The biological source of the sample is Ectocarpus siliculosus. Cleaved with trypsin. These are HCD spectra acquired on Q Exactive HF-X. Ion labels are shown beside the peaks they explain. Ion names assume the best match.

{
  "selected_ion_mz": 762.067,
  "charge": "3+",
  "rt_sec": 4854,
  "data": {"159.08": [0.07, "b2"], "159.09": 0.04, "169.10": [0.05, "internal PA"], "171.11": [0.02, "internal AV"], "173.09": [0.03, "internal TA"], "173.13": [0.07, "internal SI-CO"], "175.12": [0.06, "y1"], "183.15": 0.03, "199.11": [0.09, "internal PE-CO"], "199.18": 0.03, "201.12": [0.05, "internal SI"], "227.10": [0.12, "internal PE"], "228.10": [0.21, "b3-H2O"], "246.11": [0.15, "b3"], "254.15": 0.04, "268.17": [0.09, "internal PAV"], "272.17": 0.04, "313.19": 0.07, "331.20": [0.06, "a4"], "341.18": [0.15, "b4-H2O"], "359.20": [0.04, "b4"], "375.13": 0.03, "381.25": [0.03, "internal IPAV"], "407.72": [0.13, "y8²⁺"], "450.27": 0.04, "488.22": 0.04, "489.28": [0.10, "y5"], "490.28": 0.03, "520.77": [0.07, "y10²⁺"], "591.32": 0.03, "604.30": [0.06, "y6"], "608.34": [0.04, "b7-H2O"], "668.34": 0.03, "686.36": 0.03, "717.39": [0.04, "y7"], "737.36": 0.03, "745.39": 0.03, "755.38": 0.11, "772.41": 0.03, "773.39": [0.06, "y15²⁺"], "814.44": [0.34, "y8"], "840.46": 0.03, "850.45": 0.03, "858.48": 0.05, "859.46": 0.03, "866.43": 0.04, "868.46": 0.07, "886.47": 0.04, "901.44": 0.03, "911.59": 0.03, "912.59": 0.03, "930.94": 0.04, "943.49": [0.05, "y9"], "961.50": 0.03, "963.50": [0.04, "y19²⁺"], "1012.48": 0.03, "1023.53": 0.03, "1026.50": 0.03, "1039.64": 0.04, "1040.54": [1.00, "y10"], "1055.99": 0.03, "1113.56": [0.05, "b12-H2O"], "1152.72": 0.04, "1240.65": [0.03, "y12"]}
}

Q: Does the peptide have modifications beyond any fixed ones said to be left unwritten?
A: Yes, the following: oxidation on M11.

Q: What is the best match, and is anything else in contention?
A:
- SASIPAVLGTM[Oxidation]SIPEPLDTAAAR, near certain, 99%

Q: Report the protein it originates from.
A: NADP-dependent oxidoreductase domain-containing protein (Esi_0341_0018, D7FYC6), residues 24 to 46.